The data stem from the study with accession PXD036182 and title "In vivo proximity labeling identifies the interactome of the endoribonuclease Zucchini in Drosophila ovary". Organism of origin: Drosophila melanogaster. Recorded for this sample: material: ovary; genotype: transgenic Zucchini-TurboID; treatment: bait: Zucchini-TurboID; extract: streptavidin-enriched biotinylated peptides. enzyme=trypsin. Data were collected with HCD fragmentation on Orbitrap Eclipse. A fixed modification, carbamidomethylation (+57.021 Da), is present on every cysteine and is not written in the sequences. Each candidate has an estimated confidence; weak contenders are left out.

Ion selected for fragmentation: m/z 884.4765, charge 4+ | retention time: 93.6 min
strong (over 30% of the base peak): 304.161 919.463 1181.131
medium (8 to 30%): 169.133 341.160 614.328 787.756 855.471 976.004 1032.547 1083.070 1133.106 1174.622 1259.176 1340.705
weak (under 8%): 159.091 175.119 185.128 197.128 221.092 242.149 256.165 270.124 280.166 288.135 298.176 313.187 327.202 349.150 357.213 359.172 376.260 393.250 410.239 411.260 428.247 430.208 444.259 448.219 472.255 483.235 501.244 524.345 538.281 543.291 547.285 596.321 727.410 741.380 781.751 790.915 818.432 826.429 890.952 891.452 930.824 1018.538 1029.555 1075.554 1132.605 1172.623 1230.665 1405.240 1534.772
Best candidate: WTAIAALQYGVPVTLIGEAVFSRCLSALKDER
Confidence: 99%
Elemental formula: C160H256N42O46S
Monoisotopic mass: 3533.8705 Da
Precursor error: +1.8 ppm
Intensity explained: 92%
Bonds covered: 23 of 31
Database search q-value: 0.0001
From protein: 6-phosphogluconate dehydrogenase, decarboxylating (Pgd, P41572)
Location: 264-295
Species: Drosophila melanogaster
Precursor neutral mass: 3533.877 Da
Stretches of unproven order: W1-T2, F21-L25, S26-L28, K29-D30
Assignments: y(1)+ 175.119 | y(2)+ 304.161 | y(4)+ 547.285 | y(7)+ 818.432 | y(12)++ 741.380 | y(13)++ 790.915 | y(14)++ 826.429 | y(15)++ 890.952 | y(16)++ 919.463 | y(17)++ 976.004 | y(18)++ 1032.547 | y(19)++ 1083.070 | y(20)++ 1132.605 | y(21)++ 1181.131 | y(21)+++ 787.756 | y(22)++ 1230.665 | y(23)++ 1259.176 | y(24)++ 1340.705 | b(2)+ 288.135 | b(3)+ 359.172 | b(4)+ 472.255 | b(5)+ 543.291 | b(6)+ 614.328 | b(7)+ 727.410 | b(8)+ 855.471 | b(9)+ 1018.538 | b(10)+ 1075.554 | b(11)+ 1174.622 | y(21)-NH3++ 1172.623 | b(2)-H2O+ 270.124 | b(3)-H2O+ 341.160 | b(6)-H2O+ 596.321 | a(4)+ 444.259 | internal VP-CO 169.133 | internal AI 185.128 | internal VP 197.128 | internal YG 221.092 | internal LQ 242.149 | internal AIA 256.165 | internal PVT-H2O 280.166 | internal PVT 298.176 | internal ALQ 313.187 | internal AIAA 327.202 | internal QYG 349.150 | internal LKD 357.213 | internal PVTL 411.260 | internal ALKD 428.247 | internal QYGV 448.219 | internal PVTLI 524.345 | Imm-W 159.091 | y(15)++ M+1 891.452 | y(20)++ M+1 1133.106